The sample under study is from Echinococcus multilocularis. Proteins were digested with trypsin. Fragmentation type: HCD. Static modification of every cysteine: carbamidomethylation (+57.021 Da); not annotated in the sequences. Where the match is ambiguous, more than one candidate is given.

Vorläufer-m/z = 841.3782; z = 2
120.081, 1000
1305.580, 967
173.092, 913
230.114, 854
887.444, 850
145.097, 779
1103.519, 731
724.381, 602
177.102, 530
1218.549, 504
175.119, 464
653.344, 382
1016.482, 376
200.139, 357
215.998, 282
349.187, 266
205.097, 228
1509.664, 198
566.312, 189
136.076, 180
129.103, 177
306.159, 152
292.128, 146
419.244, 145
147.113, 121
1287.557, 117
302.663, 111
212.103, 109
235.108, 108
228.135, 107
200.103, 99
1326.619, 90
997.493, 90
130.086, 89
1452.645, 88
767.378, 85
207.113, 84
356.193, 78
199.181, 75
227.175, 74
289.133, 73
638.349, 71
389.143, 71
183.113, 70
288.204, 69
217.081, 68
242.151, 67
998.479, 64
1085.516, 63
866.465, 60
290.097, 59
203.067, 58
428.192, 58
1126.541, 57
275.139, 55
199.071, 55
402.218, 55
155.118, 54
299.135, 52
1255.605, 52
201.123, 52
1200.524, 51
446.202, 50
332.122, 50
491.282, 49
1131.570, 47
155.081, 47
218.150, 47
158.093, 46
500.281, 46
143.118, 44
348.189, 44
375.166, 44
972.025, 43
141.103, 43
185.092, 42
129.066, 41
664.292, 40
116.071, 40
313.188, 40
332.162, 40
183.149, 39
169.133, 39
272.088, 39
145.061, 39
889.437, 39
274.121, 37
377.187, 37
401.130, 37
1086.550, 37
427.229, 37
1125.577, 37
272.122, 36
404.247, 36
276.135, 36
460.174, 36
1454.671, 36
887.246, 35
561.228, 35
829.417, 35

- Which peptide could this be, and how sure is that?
  * TAGFSDSEYASFLMR, confident

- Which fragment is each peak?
  120.081 (Imm-F), 129.066 (internal AG), 136.076 (Imm-Y), 145.097 (a2+), 155.081 (b2-H2O+), 158.093 (y1-NH3+), 173.092 (b2+), 175.119 (y1+), 177.102 (internal GF-CO), 199.071 (internal SE-H2O), 203.067 (internal SD), 205.097 (internal GF), 207.113 (internal FS-CO), 212.103 (b3-H2O+), 217.081 (internal SE), 230.114 (b3+), 235.108 (internal FS), 272.088 (internal SDS-H2O), 274.121 (internal GFS-H2O), 276.135 (internal AGF), 289.133 (y2-NH3+), 290.097 (internal SDS), 292.128 (internal GFS), 306.159 (y2+), 402.218 (y3-NH3+), 419.244 (y3+), 446.202 (b5-H2O+), 561.228 (b6-H2O+), 566.312 (y4+), 653.344 (y5+), 724.381 (y6+), 887.444 (y7+), 998.479 (y8-H2O+), 1016.482 (y8+), 1085.516 (y9-H2O+), 1103.519 (y9+), 1218.549 (y10+), 1287.557 (y11-H2O+), 1305.580 (y11+), 1452.645 (y12+), 1509.664 (y13+)

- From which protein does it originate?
  3 oxoacyl acyl carrier protein reductase (EmuJ_000792800, A0A068YAR5), residues 236 to 250.

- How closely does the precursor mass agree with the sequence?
  m/z (calc) = 841.3800; error = -2.1 ppm.

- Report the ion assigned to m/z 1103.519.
  Peak at m/z 1103.519, assigned y9+: the last 9 residues (SEYASFLMR), charge 1+.

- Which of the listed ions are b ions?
  b2 and b3.